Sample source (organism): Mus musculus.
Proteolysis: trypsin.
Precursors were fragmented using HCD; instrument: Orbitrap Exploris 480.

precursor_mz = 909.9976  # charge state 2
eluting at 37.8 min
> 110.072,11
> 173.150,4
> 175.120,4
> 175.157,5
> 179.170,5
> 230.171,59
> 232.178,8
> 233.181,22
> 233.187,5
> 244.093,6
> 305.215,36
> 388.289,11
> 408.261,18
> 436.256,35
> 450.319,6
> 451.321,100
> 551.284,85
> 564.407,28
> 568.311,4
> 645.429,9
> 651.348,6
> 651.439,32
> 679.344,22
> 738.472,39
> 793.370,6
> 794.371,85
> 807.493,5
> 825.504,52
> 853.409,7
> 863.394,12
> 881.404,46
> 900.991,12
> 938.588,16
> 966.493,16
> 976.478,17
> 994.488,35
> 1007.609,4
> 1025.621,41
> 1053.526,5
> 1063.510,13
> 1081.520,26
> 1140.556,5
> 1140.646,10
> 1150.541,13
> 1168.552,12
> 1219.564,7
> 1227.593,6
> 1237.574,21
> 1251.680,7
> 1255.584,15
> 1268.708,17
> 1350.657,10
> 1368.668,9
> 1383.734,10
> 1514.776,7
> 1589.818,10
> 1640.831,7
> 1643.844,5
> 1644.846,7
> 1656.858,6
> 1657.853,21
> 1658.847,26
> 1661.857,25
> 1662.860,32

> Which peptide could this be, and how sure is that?
(+304.21)-MDQDSLSSSLK(+304.21) 0.99

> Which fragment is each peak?
244.093 = internal DQ | 305.215 = intact tag | 408.261 = a1 | 436.256 = b1 | 451.321 = y1 | 551.284 = b2 | 564.407 = y2 | 651.348 = a3 | 651.439 = y3 | 679.344 = b3 | 738.472 = y4 | 794.371 = b4 | 807.493 = y5-H2O | 825.504 = y5 | 853.409 = a5 | 863.394 = b5-H2O | 881.404 = b5 | 900.991 = p-H2O 2+ | 938.588 = y6 | 966.493 = a6 | 976.478 = b6-H2O | 994.488 = b6 | 1007.609 = y7-H2O | 1025.621 = y7 | 1053.526 = a7 | 1063.510 = b7-H2O | 1081.520 = b7 | 1140.556 = a8 | 1140.646 = y8 | 1150.541 = b8-H2O | 1168.552 = b8 | 1227.593 = a9 | 1237.574 = b9-H2O | 1251.680 = y9-NH3 | 1255.584 = b9 | 1268.708 = y9 | 1350.657 = b10-H2O | 1368.668 = b10 | 1383.734 = y10

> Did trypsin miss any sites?
None.

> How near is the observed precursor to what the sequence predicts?
Calc. m/z 909.9918, error +6.4 ppm.

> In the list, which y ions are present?
y1, y2, y3, y4, y5, y6, y7, y8, y9 and y10.

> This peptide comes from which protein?
Squalene synthase (Fdft1, P53798), residues 31 to 41 (other genes whose proteins hold it: 1).